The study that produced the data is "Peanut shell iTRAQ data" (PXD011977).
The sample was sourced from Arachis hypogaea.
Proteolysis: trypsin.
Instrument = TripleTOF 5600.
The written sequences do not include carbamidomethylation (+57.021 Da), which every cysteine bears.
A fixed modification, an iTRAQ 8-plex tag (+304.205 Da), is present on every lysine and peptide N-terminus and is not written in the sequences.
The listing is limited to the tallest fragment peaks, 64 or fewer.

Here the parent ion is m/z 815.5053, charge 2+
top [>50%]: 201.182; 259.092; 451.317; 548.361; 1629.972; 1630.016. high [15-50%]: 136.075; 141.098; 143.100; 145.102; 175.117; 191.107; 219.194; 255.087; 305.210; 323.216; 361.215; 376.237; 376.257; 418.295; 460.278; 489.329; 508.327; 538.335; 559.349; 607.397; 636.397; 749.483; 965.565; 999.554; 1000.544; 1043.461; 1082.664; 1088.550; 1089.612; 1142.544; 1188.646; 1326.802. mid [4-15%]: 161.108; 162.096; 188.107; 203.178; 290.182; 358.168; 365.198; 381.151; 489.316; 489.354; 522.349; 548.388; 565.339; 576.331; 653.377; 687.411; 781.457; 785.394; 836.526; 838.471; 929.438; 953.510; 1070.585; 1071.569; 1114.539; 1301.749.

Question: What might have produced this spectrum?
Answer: ALFLSFVPK (prob. 0.99)

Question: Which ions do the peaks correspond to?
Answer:
305.210  tag ion
376.257  b(1)
451.317  y(1)
489.329  b(2)
548.361  y(2)
636.397  b(3)
749.483  b(4)
836.526  b(5)
965.565  b(6)-H2O
1082.664  b(7)
1630.016  precursor

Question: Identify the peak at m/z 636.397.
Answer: The identity of the m/z 636.397 peak is b(3): the first 3 residues (ALF), charge 1+.

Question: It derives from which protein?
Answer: MI domain-containing protein (Ahy_A01g002504, A0A445EQU9), residues 384 to 392.